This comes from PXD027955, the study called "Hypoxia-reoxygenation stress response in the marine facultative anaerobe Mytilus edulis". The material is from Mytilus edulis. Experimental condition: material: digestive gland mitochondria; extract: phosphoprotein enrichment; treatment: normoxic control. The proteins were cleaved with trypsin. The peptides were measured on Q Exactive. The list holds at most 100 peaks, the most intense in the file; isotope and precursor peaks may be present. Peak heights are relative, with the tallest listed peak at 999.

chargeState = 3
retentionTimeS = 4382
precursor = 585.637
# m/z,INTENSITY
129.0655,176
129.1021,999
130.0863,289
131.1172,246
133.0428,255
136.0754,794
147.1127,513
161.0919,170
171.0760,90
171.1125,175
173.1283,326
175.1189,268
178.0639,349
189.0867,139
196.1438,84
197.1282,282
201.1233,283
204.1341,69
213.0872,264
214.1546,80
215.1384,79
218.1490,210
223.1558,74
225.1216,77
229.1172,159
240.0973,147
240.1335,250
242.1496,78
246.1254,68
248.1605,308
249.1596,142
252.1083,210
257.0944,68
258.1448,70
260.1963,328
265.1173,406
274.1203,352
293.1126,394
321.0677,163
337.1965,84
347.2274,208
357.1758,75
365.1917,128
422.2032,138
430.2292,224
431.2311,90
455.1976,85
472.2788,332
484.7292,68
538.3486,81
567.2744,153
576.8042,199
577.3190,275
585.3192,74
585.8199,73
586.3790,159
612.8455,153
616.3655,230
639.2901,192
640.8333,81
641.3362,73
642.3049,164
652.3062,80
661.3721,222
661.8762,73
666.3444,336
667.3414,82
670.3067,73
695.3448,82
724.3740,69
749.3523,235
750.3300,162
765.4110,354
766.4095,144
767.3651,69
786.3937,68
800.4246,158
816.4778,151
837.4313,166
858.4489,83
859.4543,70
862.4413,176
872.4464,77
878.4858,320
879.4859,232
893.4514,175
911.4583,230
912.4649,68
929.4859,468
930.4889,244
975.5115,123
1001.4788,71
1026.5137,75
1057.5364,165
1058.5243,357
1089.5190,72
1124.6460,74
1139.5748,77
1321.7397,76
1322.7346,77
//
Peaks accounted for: 147.11: y1, 248.16: y2, 347.23: y3, 612.85: y11++, 1321.74: y12, 661.37: y12++, 274.12: b2, 129.10: y1-H2O, 130.09: y1-NH3, 639.29: b11-H2O++, 246.13: a2, 133.04: immonium C(cam), 661.88: y12++ iso1, 1322.73: y12 iso1
Peptide call: IC[+57.0215]C[+57.0215]PTGQLDHIIVTK 0.90
Elemental formula: C75H127N21O23S2
Explained intensity: 20%
Bond coverage: 6 of 14
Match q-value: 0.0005
Neutral mass: 1753.889 Da
Stretches of unproven order: I1-C2, T5-I12